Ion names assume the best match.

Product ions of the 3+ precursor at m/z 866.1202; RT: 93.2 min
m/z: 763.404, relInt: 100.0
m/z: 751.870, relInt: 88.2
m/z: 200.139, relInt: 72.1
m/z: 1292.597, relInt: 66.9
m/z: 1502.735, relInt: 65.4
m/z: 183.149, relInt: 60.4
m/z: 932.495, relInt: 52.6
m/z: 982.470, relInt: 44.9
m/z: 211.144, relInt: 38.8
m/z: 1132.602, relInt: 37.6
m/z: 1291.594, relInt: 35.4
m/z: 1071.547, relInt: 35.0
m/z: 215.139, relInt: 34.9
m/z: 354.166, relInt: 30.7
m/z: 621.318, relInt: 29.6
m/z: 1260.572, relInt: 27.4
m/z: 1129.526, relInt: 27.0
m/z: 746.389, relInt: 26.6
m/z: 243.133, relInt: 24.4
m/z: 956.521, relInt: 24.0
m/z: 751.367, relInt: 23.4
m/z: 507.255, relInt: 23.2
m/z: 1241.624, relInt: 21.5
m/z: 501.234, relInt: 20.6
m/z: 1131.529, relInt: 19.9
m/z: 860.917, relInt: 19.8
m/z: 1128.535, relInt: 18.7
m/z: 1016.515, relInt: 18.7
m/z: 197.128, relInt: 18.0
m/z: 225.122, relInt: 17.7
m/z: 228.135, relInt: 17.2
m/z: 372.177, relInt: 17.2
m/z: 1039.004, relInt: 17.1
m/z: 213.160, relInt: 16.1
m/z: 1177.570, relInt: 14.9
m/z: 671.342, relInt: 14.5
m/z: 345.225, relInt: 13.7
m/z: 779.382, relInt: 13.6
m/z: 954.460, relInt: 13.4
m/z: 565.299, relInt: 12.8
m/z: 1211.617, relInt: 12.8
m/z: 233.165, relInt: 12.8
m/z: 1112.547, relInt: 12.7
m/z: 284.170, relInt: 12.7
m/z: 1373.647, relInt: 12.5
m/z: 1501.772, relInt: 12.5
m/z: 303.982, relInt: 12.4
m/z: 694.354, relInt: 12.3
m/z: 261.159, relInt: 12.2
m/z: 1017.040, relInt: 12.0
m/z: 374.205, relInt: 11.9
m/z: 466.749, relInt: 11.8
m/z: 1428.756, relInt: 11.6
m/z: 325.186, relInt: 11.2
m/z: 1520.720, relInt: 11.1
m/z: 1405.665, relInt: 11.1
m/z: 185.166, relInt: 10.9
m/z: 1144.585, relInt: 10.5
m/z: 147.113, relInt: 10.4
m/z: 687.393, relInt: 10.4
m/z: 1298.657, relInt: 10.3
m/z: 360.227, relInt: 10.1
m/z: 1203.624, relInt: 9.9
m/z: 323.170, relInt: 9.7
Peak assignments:
| m/z | ion |
|---|---|
| 345.225 | y3 |
| 565.299 | b6 |
| 694.354 | y6 |
| 763.404 | y14(2+) |
| 1071.547 | b12 |
| 1132.602 | y10 |
| 1203.624 | y11 |
| 1428.756 | y13 |
Proposed peptides:
1. EPPGLAPPSPGAPPQAPDLLYADGLR: strong
Theoretical neutral mass: 2595.3333 Da
Mass error: +2.1 ppm
Bonds covered: 7 of 25
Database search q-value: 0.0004
Organism: Bos taurus
Residues whose order the peaks leave open: E1-A6, P7-A12, P14-Q15, P17-L20, Y21-D23, G24-R26

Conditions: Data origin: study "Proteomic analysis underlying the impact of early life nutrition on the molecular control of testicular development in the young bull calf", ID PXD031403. Source organism: Bos taurus. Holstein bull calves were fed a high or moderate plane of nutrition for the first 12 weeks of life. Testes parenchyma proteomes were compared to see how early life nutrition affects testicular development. The sample: material: testes parenchyma. The proteins underwent trypsin digestion. Acquisition: HCD on Q Exactive.